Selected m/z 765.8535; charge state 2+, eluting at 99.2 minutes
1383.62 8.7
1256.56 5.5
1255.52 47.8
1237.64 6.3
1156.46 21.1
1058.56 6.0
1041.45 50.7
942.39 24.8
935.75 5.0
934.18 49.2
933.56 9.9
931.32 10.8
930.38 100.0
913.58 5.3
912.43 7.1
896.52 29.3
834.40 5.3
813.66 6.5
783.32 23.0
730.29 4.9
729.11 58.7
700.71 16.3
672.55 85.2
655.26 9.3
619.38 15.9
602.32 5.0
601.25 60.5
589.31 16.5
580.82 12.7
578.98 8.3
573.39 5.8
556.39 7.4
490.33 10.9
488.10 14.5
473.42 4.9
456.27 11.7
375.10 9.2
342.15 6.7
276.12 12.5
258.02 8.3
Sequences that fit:
1. ILDMQPDEVDVQE (prob. 99%)
Calculated mass: 1529.6919 Da
Mass error: +0.3 ppm
Share of listed intensity explained: 53%
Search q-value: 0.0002
Protein: 26S proteasome regulatory subunit 6A (tbp1, O14126)
Location: 94-106
Taxon: Schizosaccharomyces pombe
Measured neutral mass: 1529.692 Da
Order not fixed by the main ion series: I1-D3, P6-E8
Fragment assignments: y8 930.38, b5 601.25, b9 1041.45, b11 1255.52, b8 942.39, b10 1156.46, y5 589.31, y2 276.12, y4 490.33, y8 M+1 931.32, y3 375.10, b12 1383.62, y2-H2O 258.02, y8-H2O 912.43, b3 342.15, b11-H2O 1237.64, y9 1058.56, a5 573.39, b11 M+1 1256.56, y8-H2O M+1 913.58, b5 M+1 602.32

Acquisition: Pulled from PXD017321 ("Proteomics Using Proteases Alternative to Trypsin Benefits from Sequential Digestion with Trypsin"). Taxonomy: Schizosaccharomyces pombe OY26. The sample: strain: oy26; material: whole cell lysate; extract: in-gel digest with GluC. The proteins underwent Glu-C digestion. Instrument: LTQ Orbitrap Elite; fragmentation: CID. Expect fragment mass errors of up to 0.5 m/z.